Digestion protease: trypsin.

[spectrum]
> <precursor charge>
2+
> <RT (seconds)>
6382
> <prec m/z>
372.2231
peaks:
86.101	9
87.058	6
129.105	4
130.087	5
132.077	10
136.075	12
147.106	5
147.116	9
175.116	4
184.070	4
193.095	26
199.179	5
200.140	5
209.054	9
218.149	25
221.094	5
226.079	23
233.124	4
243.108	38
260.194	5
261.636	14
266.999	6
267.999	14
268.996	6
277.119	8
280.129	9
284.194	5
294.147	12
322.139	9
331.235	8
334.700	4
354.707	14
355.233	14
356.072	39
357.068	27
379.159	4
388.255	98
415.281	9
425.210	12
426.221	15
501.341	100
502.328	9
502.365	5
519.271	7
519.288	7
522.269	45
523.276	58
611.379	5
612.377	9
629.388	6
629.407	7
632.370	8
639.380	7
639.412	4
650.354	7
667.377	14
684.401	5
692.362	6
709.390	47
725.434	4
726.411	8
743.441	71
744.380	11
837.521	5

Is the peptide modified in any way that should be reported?
No, none to report.

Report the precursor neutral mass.
Evaluating 2 × (m/z − 1.00728) gives 742.432 Da.

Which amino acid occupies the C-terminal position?
That is lysine (K).

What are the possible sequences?
NQLGLAK
Probability: 99%
Runners-up: none found

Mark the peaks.
- 147.116: y1 +K
- 218.149: y2 +A
- 331.235: y3 +L
- 388.255: y4 +G
- 501.341: y5 +L
- 629.407: y6 +Q
- 243.108: b2 +NQ
- 129.105: y1-H2O
- 130.087: y1-NH3
- 200.140: y2-H2O
- 612.377: y6-NH3
- 226.079: b2-NH3
- 87.058: a1
- 743.441: precursor
- 284.194: LGL internal
- 355.233: LGLA internal

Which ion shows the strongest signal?
m/z 501.341: y5, the last 5 residues (LGLAK), charge 1+.

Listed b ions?
b2.

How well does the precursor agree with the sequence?
A theoretical m/z of 372.2241 puts the error at -2.8 ppm.

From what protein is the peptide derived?
Non-peptidase homolog YmxG (ymxG, O25371, Helicobacter pylori), residues 60 to 66.